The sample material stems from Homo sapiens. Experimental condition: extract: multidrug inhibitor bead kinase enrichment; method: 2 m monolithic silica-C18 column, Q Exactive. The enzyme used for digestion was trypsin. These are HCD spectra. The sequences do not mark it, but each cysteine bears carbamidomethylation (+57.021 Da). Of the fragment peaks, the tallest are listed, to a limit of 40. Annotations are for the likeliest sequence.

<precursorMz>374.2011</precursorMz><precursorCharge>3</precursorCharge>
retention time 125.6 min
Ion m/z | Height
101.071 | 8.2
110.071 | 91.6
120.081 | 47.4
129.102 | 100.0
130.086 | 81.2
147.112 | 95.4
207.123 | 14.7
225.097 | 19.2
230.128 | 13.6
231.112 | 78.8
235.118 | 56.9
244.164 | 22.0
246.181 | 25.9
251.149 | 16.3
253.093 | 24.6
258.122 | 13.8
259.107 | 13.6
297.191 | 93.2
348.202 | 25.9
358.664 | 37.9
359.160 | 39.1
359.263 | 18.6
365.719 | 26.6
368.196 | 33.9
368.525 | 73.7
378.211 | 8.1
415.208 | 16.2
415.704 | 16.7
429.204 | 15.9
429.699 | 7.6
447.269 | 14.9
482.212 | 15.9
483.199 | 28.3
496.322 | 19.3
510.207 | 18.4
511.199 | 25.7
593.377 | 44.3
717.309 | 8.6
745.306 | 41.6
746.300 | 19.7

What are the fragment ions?
101.071 a1, 110.071 imm(H), 120.081 imm(F), 129.102 y1-H2O, 130.086 y1-NH3, 147.112 y1, 207.123 int(HP-CO), 225.097 int(DH-CO), 235.118 int(HP), 246.181 y2, 251.149 int(HI), 253.093 int(DH), 258.122 b2-H2O, 259.107 b2-NH3, 297.191 y5++, 348.202 int(PHI), 359.263 y3, 365.719 y6++, 368.196 precursor-H2O+++, 368.525 precursor-NH3+++, 429.204 b7-H2O++, 429.699 b7-NH3++, 447.269 int(PHIV), 496.322 y4, 510.207 b4-H2O, 511.199 b4-NH3, 593.377 y5, 745.306 b6-NH3

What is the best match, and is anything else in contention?
1. QFDHPHIVK - 0.99

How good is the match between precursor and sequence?
The calculated value is m/z 374.2015, and the resulting error is -0.9 ppm.